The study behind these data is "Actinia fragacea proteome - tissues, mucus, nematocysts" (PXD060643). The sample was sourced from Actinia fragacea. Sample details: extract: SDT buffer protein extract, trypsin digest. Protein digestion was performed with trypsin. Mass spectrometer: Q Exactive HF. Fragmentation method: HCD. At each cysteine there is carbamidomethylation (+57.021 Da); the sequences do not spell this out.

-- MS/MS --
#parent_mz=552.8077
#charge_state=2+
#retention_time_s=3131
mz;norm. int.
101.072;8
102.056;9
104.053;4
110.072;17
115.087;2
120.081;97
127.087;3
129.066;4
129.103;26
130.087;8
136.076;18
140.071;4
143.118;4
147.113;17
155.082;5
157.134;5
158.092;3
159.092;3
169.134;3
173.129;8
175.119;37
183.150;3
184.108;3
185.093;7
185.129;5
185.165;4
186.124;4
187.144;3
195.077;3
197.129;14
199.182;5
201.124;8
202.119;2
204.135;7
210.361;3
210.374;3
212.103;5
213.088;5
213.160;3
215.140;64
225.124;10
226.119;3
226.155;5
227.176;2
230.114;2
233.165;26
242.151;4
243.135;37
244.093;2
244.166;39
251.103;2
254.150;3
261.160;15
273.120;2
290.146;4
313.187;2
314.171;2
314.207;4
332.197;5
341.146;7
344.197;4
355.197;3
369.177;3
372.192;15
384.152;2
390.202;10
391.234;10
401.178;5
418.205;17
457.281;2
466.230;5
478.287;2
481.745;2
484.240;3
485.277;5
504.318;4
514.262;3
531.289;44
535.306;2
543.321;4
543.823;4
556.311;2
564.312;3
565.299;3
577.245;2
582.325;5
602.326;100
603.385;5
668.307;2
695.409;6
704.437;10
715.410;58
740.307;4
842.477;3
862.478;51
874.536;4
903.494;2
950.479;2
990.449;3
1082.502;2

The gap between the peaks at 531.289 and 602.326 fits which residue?
The gap equals 71.037 and corresponds to alanine (A), which has a residue mass of 71.037.

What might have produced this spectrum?
ELFLAIQDR
Match confidence: near certain

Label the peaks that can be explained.
101.07,immonium Q
102.06,a1
120.08,immonium F
157.13,internal-LA-CO
158.09,y1-NH3
175.12,y1
185.13,internal-LA
215.14,a2
225.12,b2-H2O
233.17,internal-LF-CO
242.15,internal-IQ
243.14,b2
244.09,internal-QD
261.16,internal-LF
273.12,y2-NH3
290.15,y2
313.19,internal-AIQ
332.20,internal-FLA
372.19,b3-H2O
390.20,b3
401.18,y3-NH3
418.21,y3
485.28,b4-H2O
514.26,y4-NH3
531.29,y4
556.31,b5-H2O
602.33,y5
715.41,y6
862.48,y7